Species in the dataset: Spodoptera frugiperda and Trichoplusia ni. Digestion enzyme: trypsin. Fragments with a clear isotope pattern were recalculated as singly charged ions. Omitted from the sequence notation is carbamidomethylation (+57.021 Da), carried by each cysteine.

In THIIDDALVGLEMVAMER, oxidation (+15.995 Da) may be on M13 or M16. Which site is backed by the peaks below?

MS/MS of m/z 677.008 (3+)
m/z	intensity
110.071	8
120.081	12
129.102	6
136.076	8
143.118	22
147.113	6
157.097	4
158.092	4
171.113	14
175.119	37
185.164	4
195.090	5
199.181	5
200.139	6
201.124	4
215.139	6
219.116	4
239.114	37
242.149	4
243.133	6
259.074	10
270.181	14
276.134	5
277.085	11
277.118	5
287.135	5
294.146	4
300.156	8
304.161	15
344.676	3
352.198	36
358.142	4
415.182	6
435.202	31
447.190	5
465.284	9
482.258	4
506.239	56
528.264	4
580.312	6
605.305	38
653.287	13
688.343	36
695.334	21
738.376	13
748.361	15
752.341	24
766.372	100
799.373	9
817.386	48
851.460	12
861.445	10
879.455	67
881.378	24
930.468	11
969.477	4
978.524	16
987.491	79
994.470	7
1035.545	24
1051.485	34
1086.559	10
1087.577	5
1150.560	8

M13 is the modified position, so the peptide reads THIIDDALVGLEM[+15.9949]VAMER. M13, not M16, is consistent with y3 at 435.202, y4 at 506.239 and y5 at 605.305.

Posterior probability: 99%
Peak assignments: 175.119 y1 | 304.161 y2 | 435.202 y3 | 506.239 y4 | 605.305 y5 | 752.341 y6 | 881.378 y7 | 994.470 y8 | 1051.485 y9 | 1150.560 y10 | 239.114 b2 | 352.198 b3 | 465.284 b4 | 580.312 b5 | 695.334 b6 | 766.372 b7 | 879.455 b8 | 978.524 b9 | 1035.545 b10 | 158.092 y1-NH3 | 287.135 y2-NH3 | 688.343 y6-CH4SO | 817.386 y7-CH4SO | 930.468 y8-CH4SO | 987.491 y9-CH4SO | 1086.559 y10-CH4SO | 748.361 b7-H2O | 861.445 b8-H2O | 738.376 a7 | 851.460 a8 | 129.102 int(VG-CO) | 143.118 int(GL-CO) | 157.097 int(VG) | 171.113 int(GL) | 215.139 int(LE-CO) | 243.133 int(LE) | 259.074 int(EM[+15.9949]-H2O) | 270.181 int(LVG) | 277.085 int(EM[+15.9949]) | 300.156 int(DAL) | 415.182 int(IDDA) | 447.190 int(GLEM[+15.9949]) | 110.071 immonium H